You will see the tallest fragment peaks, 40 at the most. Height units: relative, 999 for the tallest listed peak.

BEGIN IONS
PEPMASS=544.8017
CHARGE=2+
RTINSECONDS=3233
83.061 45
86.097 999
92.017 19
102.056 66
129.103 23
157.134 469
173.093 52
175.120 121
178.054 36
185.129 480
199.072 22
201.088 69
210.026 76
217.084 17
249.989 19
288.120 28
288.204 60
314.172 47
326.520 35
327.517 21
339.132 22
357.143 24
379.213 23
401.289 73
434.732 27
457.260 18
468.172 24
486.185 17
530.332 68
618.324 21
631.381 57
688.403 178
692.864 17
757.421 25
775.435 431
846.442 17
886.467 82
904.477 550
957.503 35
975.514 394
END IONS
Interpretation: IAESGTEIIR
Est. probability: 99%
Modified residues: none
Theoretical neutral mass: 1087.5873 Da
Intensity explained: 90%
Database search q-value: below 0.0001
Measured neutral mass: 1087.589 Da
Residues whose order the peaks leave open: none
Marked peaks: y1 = 175.12 | y2 = 288.20 | y3 = 401.29 | y4 = 530.33 | y5 = 631.38 | y6 = 688.40 | y7 = 775.44 | y8 = 904.48 | y9 = 975.51 | b2 = 185.13 | b3 = 314.17 | y7-H2O = 757.42 | y7-H2O++ = 379.21 | y8-H2O = 886.47 | y9-H2O = 957.50 | a2 = 157.13 | int(AE-CO) = 173.09 | int(ES-H2O) = 199.07 | int(AE) = 201.09 | int(ES) = 217.08 | int(AES) = 288.12 | Imm-L/I = 86.10 | Imm-E = 102.06

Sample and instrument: The proteins underwent trypsin digestion. Acquired on Q Exactive.